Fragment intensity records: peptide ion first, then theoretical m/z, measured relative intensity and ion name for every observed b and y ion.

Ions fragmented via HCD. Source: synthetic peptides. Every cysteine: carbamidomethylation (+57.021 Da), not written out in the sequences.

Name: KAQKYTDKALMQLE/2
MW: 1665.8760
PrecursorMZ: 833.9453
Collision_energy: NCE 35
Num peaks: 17
148.060 100 y1
200.139 67 b2
261.145 60 y2
328.198 61 b3
389.203 27 y3
456.293 43 b4
482.267 17 b8²⁺
517.785 55 b9²⁺
574.327 40 b10²⁺
639.847 33 b11²⁺
703.877 27 b12²⁺
720.404 23 b6
835.431 46 b7
963.526 30 b8
1034.563 24 b9
1147.647 56 b10
1278.688 27 b11

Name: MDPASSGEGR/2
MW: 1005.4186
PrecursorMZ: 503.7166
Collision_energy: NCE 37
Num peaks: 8
175.119 52 y1
247.075 22 b2
380.683 45 y8²⁺
418.204 17 y4
505.237 24 y5
592.269 100 y6
663.306 83 y7
760.358 75 y8

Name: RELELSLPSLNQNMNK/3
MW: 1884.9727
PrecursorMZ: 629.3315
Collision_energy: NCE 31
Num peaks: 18
147.113 21 y1
261.156 11 y2
364.701 7 b6²⁺
392.196 3 y3
399.235 4 b3
506.239 13 y4
523.258 100 y9²⁺
528.278 30 b4
623.316 2 y11²⁺
634.298 10 y5
641.362 22 b5
728.394 91 b6
748.341 34 y6
841.478 100 b7
861.425 18 y7
948.457 35 y8
1025.563 7 b9
1045.510 76 y9

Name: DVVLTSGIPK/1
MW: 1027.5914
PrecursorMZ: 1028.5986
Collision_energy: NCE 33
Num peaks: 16
147.113 8 y1
215.103 32 b2
244.166 89 y2
314.171 100 b3
357.250 7 y3
414.271 14 y4
427.255 50 b4
501.303 17 y5
528.303 42 b5
602.351 15 y6
615.335 3 b6
672.356 34 b7
715.435 8 y7
785.440 12 b8
814.503 2 y8
913.572 3 y9

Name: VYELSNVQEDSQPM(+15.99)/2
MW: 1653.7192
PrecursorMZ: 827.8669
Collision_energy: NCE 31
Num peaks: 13
166.053 9 y1
263.106 100 y2
263.139 6 b2
391.165 1 y3
392.182 7 b3
478.197 1 y4
505.266 2 b4
592.298 1 b5
706.341 3 b6
805.409 7 b7
850.325 1 y7
933.468 1 b8
1062.510 1 b9

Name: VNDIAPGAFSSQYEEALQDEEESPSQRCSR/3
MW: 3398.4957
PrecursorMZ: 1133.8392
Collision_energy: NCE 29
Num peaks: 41
175.119 1 y1
214.119 15 b2
262.151 1 y2
289.645 1 y4²⁺
329.146 100 b3
422.182 1 y3
442.230 18 b4
445.717 2 y7²⁺
489.233 3 y8²⁺
513.267 18 b5
553.754 1 y9²⁺
578.283 1 y4
610.320 1 b6
618.275 1 y10²⁺
667.341 1 b7
682.797 3 y11²⁺
738.378 2 b8
740.310 1 y12²⁺
804.339 2 y13²⁺
860.881 2 y14²⁺
885.446 1 b9
890.426 1 y7
896.400 3 y15²⁺
960.921 2 y16²⁺
977.458 4 y8
1025.443 3 y17²⁺
1106.501 1 y9
1106.974 4 y18²⁺
1171.004 2 y19²⁺
1214.520 4 y20²⁺
1235.543 1 y10
1258.036 7 y21²⁺
1331.570 8 y22²⁺
1364.586 5 y11
1367.088 2 y23²⁺
1395.599 4 y24²⁺
1444.125 49 y25²⁺
1479.644 11 y26²⁺
1479.675 11 b14
1536.186 1 y27²⁺
1593.699 1 y28²⁺

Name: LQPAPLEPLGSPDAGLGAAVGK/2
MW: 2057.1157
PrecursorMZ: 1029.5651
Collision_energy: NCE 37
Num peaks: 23
147.113 6 y1
204.134 29 y2
242.150 100 b2
303.203 19 y3
339.203 13 b3
374.240 17 y4
410.240 7 b4
445.277 8 y5
478.264 2 y11²⁺
502.298 30 y6
615.382 9 y7
655.359 12 y15²⁺
672.404 24 y8
743.441 32 y9
824.949 2 y18²⁺
858.468 4 y10
955.521 58 y11
1042.553 11 y12
1099.574 30 y13
1212.658 7 y14
1309.711 73 y15
1438.754 6 y16
1648.891 9 y18